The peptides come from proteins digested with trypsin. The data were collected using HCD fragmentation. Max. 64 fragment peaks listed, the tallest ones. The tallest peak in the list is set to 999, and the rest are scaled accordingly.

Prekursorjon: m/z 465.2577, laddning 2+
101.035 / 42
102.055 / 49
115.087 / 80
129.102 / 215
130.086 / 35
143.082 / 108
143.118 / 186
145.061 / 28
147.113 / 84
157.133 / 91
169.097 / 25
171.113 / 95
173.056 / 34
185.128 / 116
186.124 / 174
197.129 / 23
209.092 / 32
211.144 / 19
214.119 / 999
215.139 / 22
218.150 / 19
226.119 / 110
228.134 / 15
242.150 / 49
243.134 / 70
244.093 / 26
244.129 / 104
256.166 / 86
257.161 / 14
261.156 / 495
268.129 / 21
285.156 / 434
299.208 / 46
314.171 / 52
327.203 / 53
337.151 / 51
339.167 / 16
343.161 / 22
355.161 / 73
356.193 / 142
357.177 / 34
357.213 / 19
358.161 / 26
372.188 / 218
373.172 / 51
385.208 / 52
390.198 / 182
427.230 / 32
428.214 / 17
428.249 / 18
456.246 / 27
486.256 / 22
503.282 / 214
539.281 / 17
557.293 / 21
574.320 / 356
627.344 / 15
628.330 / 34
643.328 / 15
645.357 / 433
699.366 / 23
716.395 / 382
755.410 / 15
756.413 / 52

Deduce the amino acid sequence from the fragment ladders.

At charge 2+, a precursor m/z of 465.2577 gives a neutral mass of 928.501 Da.

For the y series, read from the C-terminus and start from water plus a proton (19.018):
y1 147.113: +128.095 = K
y2 261.156: +114.043 = N
y3 390.198: +129.042 = E
y4 503.282: +113.084 = L/I
y5 574.320: +71.038 = A
y6 645.357: +71.037 = A
y7 716.395: +71.038 = A
Beyond the last y ion, up to the whole peptide (MH+): 213.11 = a gap that could be G + R, or N + V

The b ladder begins at 1.007 (a proton) and is read from the N-terminus:
b1 101.035: +100.028 = G with the terminal +43.01
b2 214.119: +113.084 = L/I
b3 285.156: +71.037 = A
b4 356.193: +71.037 = A
b5 427.230: +71.037 = A

Match: [Carbamyl]-GLAAALENK, calculated mass 928.498 Da. The steps do not tell L from I, so the letters chosen there are not shown by the ladders.

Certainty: secure
Fragment assignments: 147.113 is y1 +K, 261.156 is y2 +N, 390.198 is y3 +E, 503.282 is y4 +L, 574.320 is y5 +A, 645.357 is y6 +A, 716.395 is y7 +A, 101.035 is b1 +[Carbamyl]-G, 214.119 is b2 +L, 285.156 is b3 +A, 356.193 is b4 +A, 427.230 is b5 +A, 129.102 is y1-H2O, 130.086 is y1-NH3, 244.129 is y2-NH3, 372.188 is y3-H2O, 373.172 is y3-NH3, 486.256 is y4-NH3, 557.293 is y5-NH3, 627.344 is y6-H2O, 628.330 is y6-NH3, 699.366 is y7-NH3, 186.124 is a2, 257.161 is a3, 115.087 is internal AA-CO, 143.082 is internal AA, 157.133 is internal LA-CO, 185.128 is internal LA, 215.139 is internal LE-CO, 243.134 is internal LE, 244.093 is internal EN, 256.166 is internal LAA, 314.171 is internal ALE, 327.203 is internal LAAA, 339.167 is internal LEN-H2O, 357.177 is internal LEN, 385.208 is internal AALE, 428.214 is internal ALEN, 102.055 is E immonium